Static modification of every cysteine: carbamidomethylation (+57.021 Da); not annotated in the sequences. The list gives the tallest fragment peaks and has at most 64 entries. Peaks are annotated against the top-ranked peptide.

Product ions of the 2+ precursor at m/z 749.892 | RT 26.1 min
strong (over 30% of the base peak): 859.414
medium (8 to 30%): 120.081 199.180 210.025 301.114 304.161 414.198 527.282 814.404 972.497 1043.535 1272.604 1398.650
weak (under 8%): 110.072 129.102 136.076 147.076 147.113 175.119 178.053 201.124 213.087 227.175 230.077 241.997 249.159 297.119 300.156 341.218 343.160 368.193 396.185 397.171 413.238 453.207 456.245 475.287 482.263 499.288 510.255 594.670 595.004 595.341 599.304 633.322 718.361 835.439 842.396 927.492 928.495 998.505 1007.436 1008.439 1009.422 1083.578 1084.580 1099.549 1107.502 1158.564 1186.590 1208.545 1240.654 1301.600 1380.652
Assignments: 175.119 (y1 +R); 304.161 (y2 +E); 633.322 (y5 +TID); 859.414 (y7 +PE); 972.497 (y8 +I); 1043.535 (y9 +A); 1158.564 (y10 +D); 1272.604 (y11 +N); 227.175 (b2 +LI); 341.218 (b3 +N); 456.245 (b4 +D); 527.282 (b5 +A); 510.255 (b5-NH3); 199.180 (a2); 499.288 (a5); 230.077 (int(ND)); 300.156 (int(DAI)); 301.114 (int(NDA)); 343.160 (int(IND)); 414.198 (int(INDA))
Candidates, best first: {"LINDAIPETIDER": 0.99}
Modified residues: none | Molecular formula: C64H107N17O24 | Theoretical neutral mass: 1497.7675 Da | Share of listed intensity explained: 61% | Backbone bonds with an ion: 8 of 12 | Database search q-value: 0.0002 | Source protein: Fimbrin (ACA1_095080, L8GJG4) | Location: 66-78 | Taxon: Acanthamoeba castellanii | Neutral mass: 1497.769 Da

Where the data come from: Species: Acanthamoeba castellanii str. Neff. Experimental condition: strain: Neff; material: purified mature cyst walls. Digested with trypsin.